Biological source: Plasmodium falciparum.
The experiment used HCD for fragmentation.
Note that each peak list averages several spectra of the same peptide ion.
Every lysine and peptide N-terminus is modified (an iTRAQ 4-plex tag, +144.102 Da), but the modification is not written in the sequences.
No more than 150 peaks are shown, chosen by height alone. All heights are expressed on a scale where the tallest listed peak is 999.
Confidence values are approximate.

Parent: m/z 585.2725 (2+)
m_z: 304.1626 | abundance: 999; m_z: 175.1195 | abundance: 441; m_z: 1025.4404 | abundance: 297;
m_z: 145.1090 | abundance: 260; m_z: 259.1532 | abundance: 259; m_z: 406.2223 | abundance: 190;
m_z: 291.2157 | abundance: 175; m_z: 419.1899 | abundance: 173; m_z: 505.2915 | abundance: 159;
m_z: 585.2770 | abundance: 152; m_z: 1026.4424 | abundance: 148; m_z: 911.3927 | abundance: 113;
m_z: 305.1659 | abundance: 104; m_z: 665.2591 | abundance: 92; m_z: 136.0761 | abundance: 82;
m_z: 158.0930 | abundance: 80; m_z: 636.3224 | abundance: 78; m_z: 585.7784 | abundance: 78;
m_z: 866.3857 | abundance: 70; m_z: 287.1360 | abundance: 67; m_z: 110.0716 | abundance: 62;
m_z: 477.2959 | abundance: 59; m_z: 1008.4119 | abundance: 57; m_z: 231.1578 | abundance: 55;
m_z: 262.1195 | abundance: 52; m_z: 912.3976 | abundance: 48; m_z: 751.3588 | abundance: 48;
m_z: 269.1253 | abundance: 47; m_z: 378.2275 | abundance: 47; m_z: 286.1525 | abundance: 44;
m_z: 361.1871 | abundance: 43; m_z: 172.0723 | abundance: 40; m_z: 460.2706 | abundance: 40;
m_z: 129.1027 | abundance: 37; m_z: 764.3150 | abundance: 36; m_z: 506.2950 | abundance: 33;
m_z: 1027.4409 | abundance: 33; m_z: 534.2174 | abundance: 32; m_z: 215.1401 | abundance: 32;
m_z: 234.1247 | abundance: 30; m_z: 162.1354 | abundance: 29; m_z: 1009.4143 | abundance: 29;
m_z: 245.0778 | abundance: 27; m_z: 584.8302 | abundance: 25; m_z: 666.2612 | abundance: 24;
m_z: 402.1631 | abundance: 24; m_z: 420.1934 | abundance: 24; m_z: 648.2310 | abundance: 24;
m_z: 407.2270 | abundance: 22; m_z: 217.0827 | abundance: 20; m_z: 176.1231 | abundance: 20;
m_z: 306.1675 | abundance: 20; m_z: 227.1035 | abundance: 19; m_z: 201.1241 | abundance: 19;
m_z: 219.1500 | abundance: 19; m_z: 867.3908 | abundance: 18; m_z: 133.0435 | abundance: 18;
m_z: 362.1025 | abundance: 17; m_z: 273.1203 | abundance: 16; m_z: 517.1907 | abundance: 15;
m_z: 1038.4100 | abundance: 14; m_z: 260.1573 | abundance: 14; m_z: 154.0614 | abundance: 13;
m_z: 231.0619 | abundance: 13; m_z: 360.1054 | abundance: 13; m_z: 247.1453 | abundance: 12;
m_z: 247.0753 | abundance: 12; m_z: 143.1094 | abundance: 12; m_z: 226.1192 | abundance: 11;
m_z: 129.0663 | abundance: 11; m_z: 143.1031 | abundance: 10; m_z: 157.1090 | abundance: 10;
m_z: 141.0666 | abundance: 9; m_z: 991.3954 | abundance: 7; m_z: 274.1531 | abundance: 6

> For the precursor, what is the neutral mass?
1168.530 Da [(m/z − 1.00728) × 2].

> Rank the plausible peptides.
1. NFVMDDER: 99%

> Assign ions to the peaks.
145.1090,tag ion
157.1090,y1-H2O
158.0930,y1-NH3
175.1195,y1
176.1231,y1 13C
217.0827,int. DE-CO
219.1500,int. FV-CO
231.0619,int. DD
231.1578,a1
245.0778,int. DE
247.0753,int. MD
247.1453,int. FV
259.1532,b1
260.1573,b1 13C
286.1525,y2-H2O
287.1360,y2-NH3
304.1626,y2
305.1659,y2 13C
306.1675,y2 13C2
360.1054,int. DDE
362.1025,int. MDD
378.2275,a2
402.1631,y3-NH3
406.2223,b2
407.2270,b2 13C
419.1899,y3
420.1934,y3 13C
477.2959,a3
505.2915,b3
506.2950,b3 13C
517.1907,y4-NH3
534.2174,y4
585.2770,precursor^2
585.7784,precursor^2 13C
648.2310,y5-NH3
665.2591,y5
666.2612,y5 13C
751.3588,b5
866.3857,b6
867.3908,b6 13C
911.3927,y7
912.3976,y7 13C

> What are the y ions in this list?
y1, y2, y3, y4, y5 and y7.

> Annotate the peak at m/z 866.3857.
The peak at m/z 866.3857 belongs to b6, i.e. the first 6 residues (NFVMDD), charge 1+.